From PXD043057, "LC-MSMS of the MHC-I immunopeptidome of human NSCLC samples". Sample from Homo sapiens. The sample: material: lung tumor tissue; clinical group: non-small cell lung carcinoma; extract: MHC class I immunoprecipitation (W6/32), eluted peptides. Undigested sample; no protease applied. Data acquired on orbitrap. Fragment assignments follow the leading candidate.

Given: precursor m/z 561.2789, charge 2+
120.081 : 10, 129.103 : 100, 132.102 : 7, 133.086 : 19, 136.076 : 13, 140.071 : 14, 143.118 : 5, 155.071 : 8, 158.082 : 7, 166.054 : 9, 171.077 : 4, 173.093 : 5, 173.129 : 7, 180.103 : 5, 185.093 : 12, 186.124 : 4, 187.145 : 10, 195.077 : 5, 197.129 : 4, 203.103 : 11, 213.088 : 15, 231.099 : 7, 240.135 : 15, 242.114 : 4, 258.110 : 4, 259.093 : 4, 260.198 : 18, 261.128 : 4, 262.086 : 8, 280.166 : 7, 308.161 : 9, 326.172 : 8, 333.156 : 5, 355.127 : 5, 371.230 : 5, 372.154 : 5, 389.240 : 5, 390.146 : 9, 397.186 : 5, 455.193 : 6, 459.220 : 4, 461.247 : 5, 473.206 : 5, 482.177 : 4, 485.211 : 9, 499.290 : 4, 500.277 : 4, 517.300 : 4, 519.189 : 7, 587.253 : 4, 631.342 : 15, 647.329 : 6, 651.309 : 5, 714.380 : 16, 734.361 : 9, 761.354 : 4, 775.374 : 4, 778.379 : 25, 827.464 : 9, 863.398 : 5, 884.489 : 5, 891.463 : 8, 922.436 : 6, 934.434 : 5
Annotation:
m/z 132.102: y1 +L
m/z 260.198: y2 +K
m/z 389.240: y3 +E
m/z 517.300: y4 +Q
m/z 631.342: y5 +N
m/z 778.379: y6 +M(+15.99)
m/z 891.463: y7 +I
m/z 231.099: b2 +ET
m/z 371.230: y3-18
m/z 499.290: y4-18
m/z 500.277: y4-17
m/z 714.380: y6-64
m/z 761.354: y6-17
m/z 827.464: y7-64
m/z 213.088: b2-18
m/z 326.172: b3-18
m/z 473.206: b4-18
m/z 587.253: b5-18
m/z 203.103: a2
m/z 372.154: internal NQE
m/z 390.146: internal M(+15.99)NQ
m/z 519.189: internal M(+15.99)NQE
Best hit: ETIM(+15.99)NQEKL (0.99)
Modified residues: oxidation on M4; Chemical formula: C46H80N12O18S; Precursor mass error: -0.2 ppm; Backbone bonds with an ion: 7 of 8; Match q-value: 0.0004; Precursor neutral mass: 1120.543 Da
Further peaks fit a co-eluting peptide: TSAESWGTGRA, 2+, precursor 561.76. Ions: y5 461.247, y6 647.329, y7 734.361, y8 863.398, y9 934.434